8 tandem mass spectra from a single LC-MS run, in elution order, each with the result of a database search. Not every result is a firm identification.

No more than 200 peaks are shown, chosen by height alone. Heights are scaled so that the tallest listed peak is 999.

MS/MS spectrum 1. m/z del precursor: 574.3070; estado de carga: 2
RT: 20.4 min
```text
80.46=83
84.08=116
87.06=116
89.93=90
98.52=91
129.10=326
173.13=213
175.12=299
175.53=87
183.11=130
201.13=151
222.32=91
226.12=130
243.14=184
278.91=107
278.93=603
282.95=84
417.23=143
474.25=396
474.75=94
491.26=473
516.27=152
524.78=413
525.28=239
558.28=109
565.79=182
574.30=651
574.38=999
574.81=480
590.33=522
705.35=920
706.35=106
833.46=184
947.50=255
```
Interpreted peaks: 175.12 = y1, 491.26 = y5, 590.33 = y6, 705.35 = y7, 833.46 = y8, 417.23 = y8^2+, 947.50 = y9, 474.25 = y9^2+, 524.78 = y10^2+, 201.13 = b2, 558.28 = b5, 516.27 = y10-17^2+, 183.11 = b2-18, 173.13 = a2, 565.79 = prec-17^2+, 243.14 = internal NK, 84.08 = imm(K-17), 87.06 = imm(N), 474.75 = y9^2+ isotope, 525.28 = y10^2+ isotope
Sequence: VTNKDVGGTTR
Match confidence: 0.99

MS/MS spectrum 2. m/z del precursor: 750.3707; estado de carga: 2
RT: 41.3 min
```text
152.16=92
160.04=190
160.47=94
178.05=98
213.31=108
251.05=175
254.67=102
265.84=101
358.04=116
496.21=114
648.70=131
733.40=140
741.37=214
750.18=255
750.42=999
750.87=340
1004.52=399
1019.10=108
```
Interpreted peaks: 1004.52 = y8, 496.21 = b5, 741.37 = prec-18^2+
Sequence: EASAHPSNFRQQK
Match confidence: 0.60
Also possible: another sequence or form (0.40)

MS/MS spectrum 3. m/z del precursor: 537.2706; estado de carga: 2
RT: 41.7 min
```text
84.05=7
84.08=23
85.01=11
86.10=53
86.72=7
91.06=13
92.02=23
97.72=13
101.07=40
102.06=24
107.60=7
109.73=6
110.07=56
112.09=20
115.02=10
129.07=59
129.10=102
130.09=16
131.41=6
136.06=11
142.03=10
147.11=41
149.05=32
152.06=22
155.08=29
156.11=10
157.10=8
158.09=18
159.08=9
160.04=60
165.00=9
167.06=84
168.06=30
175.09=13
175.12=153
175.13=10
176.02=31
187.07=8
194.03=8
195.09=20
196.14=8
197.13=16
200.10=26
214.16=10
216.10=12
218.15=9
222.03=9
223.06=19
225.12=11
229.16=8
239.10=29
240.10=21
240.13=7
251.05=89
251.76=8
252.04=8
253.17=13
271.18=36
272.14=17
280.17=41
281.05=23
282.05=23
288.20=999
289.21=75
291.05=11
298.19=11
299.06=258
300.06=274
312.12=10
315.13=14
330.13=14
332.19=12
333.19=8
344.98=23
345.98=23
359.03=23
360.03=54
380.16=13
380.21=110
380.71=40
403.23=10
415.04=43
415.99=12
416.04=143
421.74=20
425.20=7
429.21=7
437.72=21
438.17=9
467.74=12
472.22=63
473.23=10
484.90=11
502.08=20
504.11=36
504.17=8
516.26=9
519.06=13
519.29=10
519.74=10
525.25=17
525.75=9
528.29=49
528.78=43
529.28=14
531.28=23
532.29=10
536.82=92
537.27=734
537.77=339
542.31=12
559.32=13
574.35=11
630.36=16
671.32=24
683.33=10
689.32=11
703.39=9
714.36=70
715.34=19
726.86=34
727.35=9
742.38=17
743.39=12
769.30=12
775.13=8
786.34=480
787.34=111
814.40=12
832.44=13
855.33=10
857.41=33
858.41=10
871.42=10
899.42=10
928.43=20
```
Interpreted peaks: 175.12 = y1, 288.20 = y2, 403.23 = y3, 559.32 = y4, 380.21 = y6^2+, 437.72 = y7^2+, 473.23 = y8^2+, 129.07 = b2, 200.10 = b3, 315.13 = b4, 671.32 = b7, 786.34 = b8, 899.42 = b9, 158.09 = y1-17, 271.18 = y2-17, 542.31 = y4-17, 742.38 = y6-17, 857.41 = y7-17, 429.21 = y7-17^2+, 769.30 = b8-17, 101.07 = a2, 159.08 = internal AD-28, 187.07 = internal AD, 272.14 = internal RD, 472.22 = internal DAER, 84.05 = imm(E-18), 86.10 = imm(L/I), 102.06 = imm(E), 112.09 = imm(R-17), 289.21 = y2 isotope, 380.71 = y6^2+ isotope, 787.34 = b8 isotope, 858.41 = y7-17 isotope
Sequence: GAADAERDIR
Match confidence: 0.99

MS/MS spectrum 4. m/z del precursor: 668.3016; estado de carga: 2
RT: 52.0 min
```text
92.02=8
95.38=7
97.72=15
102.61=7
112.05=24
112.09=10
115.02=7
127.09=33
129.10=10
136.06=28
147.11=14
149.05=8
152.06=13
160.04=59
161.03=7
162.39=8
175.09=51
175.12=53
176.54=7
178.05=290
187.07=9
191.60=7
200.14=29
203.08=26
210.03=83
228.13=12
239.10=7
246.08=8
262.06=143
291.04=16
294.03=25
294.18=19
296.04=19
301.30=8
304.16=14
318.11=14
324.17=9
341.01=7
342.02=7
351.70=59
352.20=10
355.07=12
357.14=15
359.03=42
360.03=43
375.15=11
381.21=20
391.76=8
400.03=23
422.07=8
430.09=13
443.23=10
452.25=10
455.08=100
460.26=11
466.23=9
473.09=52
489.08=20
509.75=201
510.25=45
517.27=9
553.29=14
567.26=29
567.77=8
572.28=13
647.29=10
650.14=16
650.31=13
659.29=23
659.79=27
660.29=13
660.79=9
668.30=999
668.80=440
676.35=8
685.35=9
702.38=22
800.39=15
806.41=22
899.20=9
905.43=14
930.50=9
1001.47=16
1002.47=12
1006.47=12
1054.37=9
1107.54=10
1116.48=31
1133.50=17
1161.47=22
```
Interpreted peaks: 175.12 = y1, 304.16 = y2, 460.26 = y3, 702.38 = y5, 351.70 = y5^2+, 466.23 = y7^2+, 509.75 = y8^2+, 1133.50 = y9, 567.26 = y9^2+, 203.08 = b2, 318.11 = b3, 1161.47 = b10, 443.23 = y3-17, 572.28 = y4-17, 685.35 = y5-17, 800.39 = y6-17, 1001.47 = y8-17, 1116.48 = y9-17, 175.09 = a2, 659.29 = prec-18^2+, 659.79 = prec-17^2+, 668.30 = prec^2+, 112.09 = imm(R-17), 352.20 = y5^2+ isotope, 510.25 = y8^2+ isotope, 567.77 = y9^2+ isotope, 660.29 = prec-17^2+ isotope, 660.79 = prec-17^2+ 2nd isotope, 668.80 = prec^2+ isotope, 1002.47 = y8-17 isotope
Sequence: AMDSNDIERER
Match confidence: 0.70
Also possible: AMDSNDLERER (0.25)

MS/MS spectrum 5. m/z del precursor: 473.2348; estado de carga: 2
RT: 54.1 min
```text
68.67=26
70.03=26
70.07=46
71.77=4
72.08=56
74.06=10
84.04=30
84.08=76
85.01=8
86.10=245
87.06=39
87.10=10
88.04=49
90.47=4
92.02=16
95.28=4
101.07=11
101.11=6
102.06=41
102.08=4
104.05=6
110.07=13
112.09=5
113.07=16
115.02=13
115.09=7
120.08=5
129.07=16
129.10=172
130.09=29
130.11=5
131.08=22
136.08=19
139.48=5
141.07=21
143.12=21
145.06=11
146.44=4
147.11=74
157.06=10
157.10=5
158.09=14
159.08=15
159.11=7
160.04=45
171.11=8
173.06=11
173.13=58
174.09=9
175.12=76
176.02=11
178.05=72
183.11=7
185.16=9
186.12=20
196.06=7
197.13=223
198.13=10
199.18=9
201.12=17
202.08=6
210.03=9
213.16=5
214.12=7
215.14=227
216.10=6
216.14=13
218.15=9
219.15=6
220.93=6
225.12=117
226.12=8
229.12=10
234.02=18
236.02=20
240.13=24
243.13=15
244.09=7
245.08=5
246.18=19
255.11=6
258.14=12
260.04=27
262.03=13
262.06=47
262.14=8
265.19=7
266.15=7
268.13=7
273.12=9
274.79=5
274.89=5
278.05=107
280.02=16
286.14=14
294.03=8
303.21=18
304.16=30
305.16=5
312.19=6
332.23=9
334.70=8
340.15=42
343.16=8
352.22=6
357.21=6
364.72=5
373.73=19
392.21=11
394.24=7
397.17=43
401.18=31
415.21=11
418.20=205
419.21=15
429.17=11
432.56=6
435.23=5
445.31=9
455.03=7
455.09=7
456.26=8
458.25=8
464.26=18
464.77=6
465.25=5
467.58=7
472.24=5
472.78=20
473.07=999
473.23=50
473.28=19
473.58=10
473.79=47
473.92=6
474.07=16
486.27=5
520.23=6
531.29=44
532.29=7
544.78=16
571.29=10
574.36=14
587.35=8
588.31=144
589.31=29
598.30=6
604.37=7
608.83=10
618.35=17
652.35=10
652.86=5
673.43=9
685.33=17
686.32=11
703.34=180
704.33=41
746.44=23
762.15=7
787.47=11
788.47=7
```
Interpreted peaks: 175.12 = y1, 304.16 = y2, 418.20 = y3, 531.29 = y4, 266.15 = y4^2+, 588.31 = y5, 703.34 = y6, 243.13 = b2, 158.09 = y1-17, 401.18 = y3-17, 571.29 = y5-17, 685.33 = y6-18, 686.32 = y6-17, 343.16 = y6-18^2+, 225.12 = b2-18, 340.15 = b3-18, 397.17 = b4-18, 102.06 = a1, 215.14 = a2, 473.23 = prec^2+, 143.12 = internal GL-28, 145.06 = internal DG-28, 171.11 = internal GL, 173.06 = internal DG, 201.12 = internal LD-28, 216.10 = internal NE-28, 229.12 = internal LD, 244.09 = internal NE, 286.14 = internal LDG, 84.04 = imm(E-18), 86.10 = imm(L/I), 87.06 = imm(N), 88.04 = imm(D), 112.09 = imm(R-17), 87.10 = imm(L/I) isotope, 305.16 = y2 isotope, 419.21 = y3 isotope, 532.29 = y4 isotope, 589.31 = y5 isotope
Sequence: ELDGLNER
Match confidence: 0.99

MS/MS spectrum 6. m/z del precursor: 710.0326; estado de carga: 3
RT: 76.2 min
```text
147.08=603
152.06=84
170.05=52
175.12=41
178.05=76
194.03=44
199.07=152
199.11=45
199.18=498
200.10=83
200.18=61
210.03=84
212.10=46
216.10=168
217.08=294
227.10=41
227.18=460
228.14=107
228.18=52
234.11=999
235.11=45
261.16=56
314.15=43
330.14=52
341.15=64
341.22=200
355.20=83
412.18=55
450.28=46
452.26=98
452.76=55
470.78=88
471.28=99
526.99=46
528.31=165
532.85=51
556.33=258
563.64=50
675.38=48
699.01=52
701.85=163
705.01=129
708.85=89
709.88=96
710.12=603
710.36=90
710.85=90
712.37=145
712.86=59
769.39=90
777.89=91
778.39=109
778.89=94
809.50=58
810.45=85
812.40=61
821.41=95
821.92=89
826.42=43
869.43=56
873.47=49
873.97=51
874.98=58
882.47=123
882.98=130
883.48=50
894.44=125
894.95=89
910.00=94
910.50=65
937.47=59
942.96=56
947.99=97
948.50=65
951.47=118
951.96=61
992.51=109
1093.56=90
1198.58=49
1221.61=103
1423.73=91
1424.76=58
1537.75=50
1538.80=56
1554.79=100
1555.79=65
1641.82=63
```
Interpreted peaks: 147.08 = y1, 234.11 = y2, 894.44 = y18^2+, 227.18 = b2, 341.22 = b3, 810.45 = b16^2+, 882.47 = b18^2+, 216.10 = y2-18, 217.08 = y2-17, 873.47 = b18-18^2+, 199.18 = a2, 199.11 = internal PE-28, 200.10 = internal AQ, 212.10 = internal NP, 227.10 = internal PE, 228.14 = internal LN, 314.15 = internal QGGA, 330.14 = internal GGQS, 341.15 = internal NPE, 355.20 = internal PEK, 200.18 = a2 isotope, 228.18 = b2 isotope, 235.11 = y2 isotope, 873.97 = b18-18^2+ isotope, 882.98 = b18^2+ isotope, 883.48 = b18^2+ 2nd isotope, 894.95 = y18^2+ isotope
Sequence: ILNPEKLKQGGAQGGQSGMSQ
Match confidence: 0.90

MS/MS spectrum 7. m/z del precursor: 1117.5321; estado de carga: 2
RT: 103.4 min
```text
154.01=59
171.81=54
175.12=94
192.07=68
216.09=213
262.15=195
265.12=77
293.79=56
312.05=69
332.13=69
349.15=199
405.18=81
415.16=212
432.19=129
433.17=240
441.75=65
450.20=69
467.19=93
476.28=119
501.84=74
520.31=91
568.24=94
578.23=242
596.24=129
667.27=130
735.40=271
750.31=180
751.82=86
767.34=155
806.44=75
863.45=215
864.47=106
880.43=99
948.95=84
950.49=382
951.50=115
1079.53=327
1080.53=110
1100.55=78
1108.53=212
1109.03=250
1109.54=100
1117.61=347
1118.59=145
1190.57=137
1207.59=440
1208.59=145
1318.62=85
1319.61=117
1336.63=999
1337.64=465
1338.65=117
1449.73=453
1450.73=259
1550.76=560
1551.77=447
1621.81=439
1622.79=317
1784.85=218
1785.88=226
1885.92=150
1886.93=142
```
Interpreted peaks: 175.12 = y1, 262.15 = y2, 476.28 = y4, 735.40 = y7, 806.44 = y8, 863.45 = y9, 950.49 = y10, 1079.53 = y11, 1207.59 = y12, 1336.63 = y13, 1449.73 = y14, 1550.76 = y15, 1621.81 = y16, 1784.85 = y17, 1885.92 = y18, 349.15 = b3, 450.20 = b4, 1190.57 = y12-17, 1318.62 = y13-18, 1319.61 = y13-17, 332.13 = b3-17, 432.19 = b4-18, 433.17 = b4-17, 596.24 = b5-17, 667.27 = b6-17, 767.34 = b7-18, 880.43 = b8-18, 1108.53 = prec-18^2+, 265.12 = internal YT, 951.50 = y10 isotope, 1080.53 = y11 isotope, 1109.03 = prec-18^2+ isotope, 1109.54 = prec-18^2+ 2nd isotope, 1208.59 = y12 isotope, 1337.64 = y13 isotope, 1338.65 = y13 2nd isotope, 1450.73 = y14 isotope, 1551.77 = y15 isotope, 1886.93 = y18 isotope
Sequence: QGYTYATIEQESGASTATISR
Match confidence: 0.99

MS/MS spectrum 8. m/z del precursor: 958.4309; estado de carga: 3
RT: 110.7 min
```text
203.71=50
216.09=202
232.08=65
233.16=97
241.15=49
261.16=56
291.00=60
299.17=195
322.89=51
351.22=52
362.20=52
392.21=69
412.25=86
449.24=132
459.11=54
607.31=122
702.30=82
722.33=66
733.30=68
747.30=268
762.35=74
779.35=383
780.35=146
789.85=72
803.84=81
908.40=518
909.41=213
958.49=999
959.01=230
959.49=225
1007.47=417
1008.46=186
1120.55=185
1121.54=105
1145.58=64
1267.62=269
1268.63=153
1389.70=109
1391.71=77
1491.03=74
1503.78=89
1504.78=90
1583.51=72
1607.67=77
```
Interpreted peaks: 392.21 = y4, 449.24 = y5, 607.31 = y7, 722.33 = y8, 779.35 = y9, 908.40 = y10, 1007.47 = y11, 1120.55 = y12, 1267.62 = y13, 762.35 = b7, 747.30 = b13^2+, 803.84 = b14^2+, 233.16 = internal IF-28, 261.16 = internal IF, 780.35 = y9 isotope, 909.41 = y10 isotope, 1008.46 = y11 isotope, 1268.63 = y13 isotope
Sequence: LADC(+57.02)SSKSPEEC(+57.02)EIFLVEGDSAGGSTK
Match confidence: 0.90

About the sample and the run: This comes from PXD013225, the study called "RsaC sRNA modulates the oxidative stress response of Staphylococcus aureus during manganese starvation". The sample was sourced from Staphylococcus aureus. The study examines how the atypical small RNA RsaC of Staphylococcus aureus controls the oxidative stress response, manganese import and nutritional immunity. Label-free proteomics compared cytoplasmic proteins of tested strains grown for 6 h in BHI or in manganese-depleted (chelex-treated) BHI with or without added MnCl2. Cytoplasmic protein extracts from cells grown 6 h, trypsin digestion, label-free spectral count nanoLC-MS/MS (TripleTOF 5600 or Q Exactive), in triplicate. Conditions of this sample: material: cytoplasmic proteins; method: label-free nanoLC-MS/MS. The protease here was trypsin.